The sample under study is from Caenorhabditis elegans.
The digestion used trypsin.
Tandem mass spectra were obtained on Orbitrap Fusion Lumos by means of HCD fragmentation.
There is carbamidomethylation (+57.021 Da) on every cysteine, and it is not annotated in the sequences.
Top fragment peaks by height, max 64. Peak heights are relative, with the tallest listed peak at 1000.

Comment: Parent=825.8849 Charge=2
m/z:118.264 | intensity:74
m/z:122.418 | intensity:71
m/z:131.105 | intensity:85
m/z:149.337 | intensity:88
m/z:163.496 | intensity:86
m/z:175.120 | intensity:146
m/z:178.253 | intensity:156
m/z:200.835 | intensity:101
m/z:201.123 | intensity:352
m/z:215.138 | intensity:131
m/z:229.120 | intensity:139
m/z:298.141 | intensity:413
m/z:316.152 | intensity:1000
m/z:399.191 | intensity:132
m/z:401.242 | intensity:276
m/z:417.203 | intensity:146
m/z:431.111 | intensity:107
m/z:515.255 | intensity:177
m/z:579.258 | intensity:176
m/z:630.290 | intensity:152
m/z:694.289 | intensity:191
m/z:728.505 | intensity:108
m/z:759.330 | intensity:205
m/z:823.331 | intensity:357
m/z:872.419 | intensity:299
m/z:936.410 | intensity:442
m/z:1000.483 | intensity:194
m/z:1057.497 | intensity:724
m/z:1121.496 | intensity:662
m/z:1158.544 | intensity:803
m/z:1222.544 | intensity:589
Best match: LSDITGQLEDM[Oxidation]QER
How sure: near certain
Mods: oxidation on M11; Formula: C66H111N19O28S; Calculated monoisotopic mass: 1649.7567 Da; Mass error: -0.9 ppm; Backbone bonds with an ion: 9 of 13; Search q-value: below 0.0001; From protein: Myosin-3 (myo-3, P12844); Protein's organism: Caenorhabditis elegans
Fragment matches: y1 +R (175.120); y4 +M[Oxidation]QE (579.258); y5 +D (694.289); y6 +E (823.331); y7 +L (936.410); y9 +GQ (1121.496); y10 +T (1222.544); b2 +LS (201.123); b3 +D (316.152); y5-64 (630.290); y6-64 (759.330); y7-64 (872.419); y9-64 (1057.497); y10-64 (1158.544); b3-18 (298.141); internal-IT (215.138); internal-DI (229.120); internal-SDIT (417.203)